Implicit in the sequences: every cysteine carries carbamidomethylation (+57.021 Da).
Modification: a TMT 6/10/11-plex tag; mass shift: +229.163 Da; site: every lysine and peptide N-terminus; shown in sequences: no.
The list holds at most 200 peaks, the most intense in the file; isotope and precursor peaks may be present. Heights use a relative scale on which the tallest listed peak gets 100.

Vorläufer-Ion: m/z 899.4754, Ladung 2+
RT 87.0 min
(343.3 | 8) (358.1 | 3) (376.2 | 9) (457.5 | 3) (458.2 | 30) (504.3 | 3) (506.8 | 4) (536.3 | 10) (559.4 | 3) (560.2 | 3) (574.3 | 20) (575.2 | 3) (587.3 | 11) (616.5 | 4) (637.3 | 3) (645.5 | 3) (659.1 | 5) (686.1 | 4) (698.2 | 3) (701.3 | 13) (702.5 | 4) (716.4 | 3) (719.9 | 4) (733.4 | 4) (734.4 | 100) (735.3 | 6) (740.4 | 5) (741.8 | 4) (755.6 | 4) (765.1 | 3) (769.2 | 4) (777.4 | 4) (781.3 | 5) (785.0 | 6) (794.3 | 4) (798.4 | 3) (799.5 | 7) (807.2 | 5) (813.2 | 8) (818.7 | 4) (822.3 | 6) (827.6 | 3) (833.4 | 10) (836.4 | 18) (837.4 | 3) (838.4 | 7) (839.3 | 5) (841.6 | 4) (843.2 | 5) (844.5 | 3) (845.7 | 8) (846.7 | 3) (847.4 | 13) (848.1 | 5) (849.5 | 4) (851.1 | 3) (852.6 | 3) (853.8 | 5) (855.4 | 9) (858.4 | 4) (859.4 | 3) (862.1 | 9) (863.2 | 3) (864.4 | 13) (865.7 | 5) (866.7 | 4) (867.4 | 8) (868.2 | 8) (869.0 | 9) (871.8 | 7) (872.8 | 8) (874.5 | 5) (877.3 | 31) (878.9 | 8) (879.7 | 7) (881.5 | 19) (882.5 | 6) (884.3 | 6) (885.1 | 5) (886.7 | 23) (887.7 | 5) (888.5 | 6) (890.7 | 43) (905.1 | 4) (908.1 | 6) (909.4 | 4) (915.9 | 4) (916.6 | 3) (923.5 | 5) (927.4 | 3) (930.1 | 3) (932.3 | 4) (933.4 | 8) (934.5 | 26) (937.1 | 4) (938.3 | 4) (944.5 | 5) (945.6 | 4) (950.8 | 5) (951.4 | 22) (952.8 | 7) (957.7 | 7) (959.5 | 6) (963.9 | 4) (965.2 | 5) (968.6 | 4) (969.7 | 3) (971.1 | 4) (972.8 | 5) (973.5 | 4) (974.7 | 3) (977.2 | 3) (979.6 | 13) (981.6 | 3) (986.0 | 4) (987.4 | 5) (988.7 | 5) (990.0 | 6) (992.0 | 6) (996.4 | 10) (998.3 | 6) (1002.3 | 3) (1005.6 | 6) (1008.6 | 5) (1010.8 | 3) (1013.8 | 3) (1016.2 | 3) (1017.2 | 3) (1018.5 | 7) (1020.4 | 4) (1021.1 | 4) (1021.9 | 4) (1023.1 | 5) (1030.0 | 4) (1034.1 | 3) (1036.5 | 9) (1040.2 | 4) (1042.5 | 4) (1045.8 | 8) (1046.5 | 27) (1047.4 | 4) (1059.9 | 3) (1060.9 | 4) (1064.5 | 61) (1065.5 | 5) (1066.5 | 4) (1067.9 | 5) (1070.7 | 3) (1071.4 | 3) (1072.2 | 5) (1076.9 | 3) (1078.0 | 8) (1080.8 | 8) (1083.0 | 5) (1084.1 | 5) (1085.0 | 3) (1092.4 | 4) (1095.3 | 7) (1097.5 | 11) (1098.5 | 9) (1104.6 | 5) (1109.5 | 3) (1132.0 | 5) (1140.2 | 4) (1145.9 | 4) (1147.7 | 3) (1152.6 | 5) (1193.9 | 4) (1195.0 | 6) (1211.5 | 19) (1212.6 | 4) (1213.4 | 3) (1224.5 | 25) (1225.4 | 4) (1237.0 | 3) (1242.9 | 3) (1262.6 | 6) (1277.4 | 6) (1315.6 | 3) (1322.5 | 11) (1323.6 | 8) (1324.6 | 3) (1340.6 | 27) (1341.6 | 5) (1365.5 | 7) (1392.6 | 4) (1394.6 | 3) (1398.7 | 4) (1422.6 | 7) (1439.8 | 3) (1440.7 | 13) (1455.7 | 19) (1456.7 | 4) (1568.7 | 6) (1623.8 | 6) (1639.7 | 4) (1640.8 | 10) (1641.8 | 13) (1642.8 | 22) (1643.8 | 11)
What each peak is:
y1 +K: 376.2
y2 +C: 536.3
y3 +T: 637.3
y4 +P: 734.4
y5 +L: 847.4
y6 +S: 934.5
y7 +Y: 1097.5
y8 +N: 1211.5
y9 +E: 1340.6
y10 +D: 1455.7
b1 +I: 343.3
b2 +D: 458.2
b3 +E: 587.3
b4 +N: 701.3
b5 +Y: 864.4
b6 +S: 951.4
b7 +L: 1064.5
b9 +PT: 1262.6
b10 +C: 1422.6
y4-H2O: 716.4
b6-H2O: 933.4
b7-H2O: 1046.5
a3: 559.4
a5: 836.4
a7: 1036.5
p-H2O(2+): 890.7
b4+i: 702.5
y4+i: 735.3
b7+i: 1065.5
y7+i: 1098.5
y8+i: 1212.6
y9+i: 1341.6
y10+i: 1456.7
Peptide candidates:
* IDENYSLPTCK: near certain, 99%
Molecular formula: C73[13C]8H130N16[15N]2O25S | Calculated monoisotopic mass: 1796.9384 Da | Precursor mass error: -1.2 ppm | Explained intensity: 37% | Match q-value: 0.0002 | Protein: SEC23-interacting protein (SEC23IP, Q9Y6Y8) | Protein's organism: Homo sapiens | Precursor neutral mass: 1796.936 Da | Order taken from the database: none

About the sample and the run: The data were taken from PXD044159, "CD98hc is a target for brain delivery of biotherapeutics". Taxon: Homo sapiens. Protease used: trypsin. Which instrument and fragmentation? Orbitrap Fusion and CID. Fragment m/z values are accurate only to about 0.5.